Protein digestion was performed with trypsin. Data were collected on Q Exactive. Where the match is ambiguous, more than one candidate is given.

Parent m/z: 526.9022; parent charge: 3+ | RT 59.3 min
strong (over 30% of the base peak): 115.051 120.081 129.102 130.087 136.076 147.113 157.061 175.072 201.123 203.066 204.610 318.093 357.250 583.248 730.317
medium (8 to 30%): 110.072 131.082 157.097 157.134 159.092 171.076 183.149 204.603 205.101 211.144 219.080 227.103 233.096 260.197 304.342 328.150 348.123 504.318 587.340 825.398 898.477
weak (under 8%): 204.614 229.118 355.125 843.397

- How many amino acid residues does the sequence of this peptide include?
  Peptide length = 13 residues.

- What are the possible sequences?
  SDDMTMEQHFPLK [secure]

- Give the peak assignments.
  147.113 y1+
260.197 y2+
357.250 y3+
504.318 y4+
898.477 y7+
203.066 b2+
318.093 b3+
129.102 y1-H2O+
130.087 y1-NH3+
175.072 a2+
348.123 internal DMT
110.072 immonium H
120.081 immonium F

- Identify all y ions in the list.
  y1, y2, y3, y4 and y7.